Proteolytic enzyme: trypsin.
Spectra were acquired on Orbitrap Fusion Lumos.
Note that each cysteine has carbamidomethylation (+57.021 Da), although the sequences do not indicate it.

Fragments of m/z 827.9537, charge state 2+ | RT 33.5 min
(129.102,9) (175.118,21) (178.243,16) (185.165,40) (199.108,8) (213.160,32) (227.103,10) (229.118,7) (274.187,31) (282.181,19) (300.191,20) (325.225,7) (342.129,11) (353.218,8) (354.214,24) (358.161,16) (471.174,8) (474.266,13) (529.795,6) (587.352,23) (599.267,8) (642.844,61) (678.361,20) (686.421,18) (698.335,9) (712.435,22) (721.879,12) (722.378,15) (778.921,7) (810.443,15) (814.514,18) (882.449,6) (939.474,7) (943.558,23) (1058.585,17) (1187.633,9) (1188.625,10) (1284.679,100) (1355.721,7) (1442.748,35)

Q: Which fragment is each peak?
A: 1284.679 is y11+, 642.844 is y11++, 185.165 is a2+, 1442.748 is y13+, 213.160 is b2+, 274.187 is y2+, 587.352 is y5+, 943.558 is y8+, 175.118 is y1+, 300.191 is b3+, 678.361 is y12++, 282.181 is b3-H2O+, 814.514 is y7+, 686.421 is y6+, 1058.585 is y9+, 722.378 is y13++ isotope, 474.266 is y4+, 721.879 is y13++, 342.129 is int PED, 227.103 is int PE, 1188.625 is y10+ isotope, 698.335 is int PEDEKV, 1187.633 is y10+, 471.174 is int PEDE, 353.218 is b4-H2O+, 199.108 is int PE-CO, 599.267 is int PEDEK, 229.118 is int EV, 1355.721 is y12+, 529.795 is y9++

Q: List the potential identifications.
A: VLSAPEDEKVIAEVR
ID confidence: very strong, 99%

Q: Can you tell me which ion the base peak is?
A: m/z 1284.679 is assigned as y11+, that is, the last 11 residues (PEDEKVIAEVR), charge 1+.

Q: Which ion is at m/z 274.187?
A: The identity of the m/z 274.187 peak is y2+: the last 2 residues (VR), charge 1+.

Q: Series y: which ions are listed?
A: y1, y2, y4, y5, y6, y7, y8, y9, y10, y11, y12 and y13.

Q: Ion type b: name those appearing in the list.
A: b2 and b3.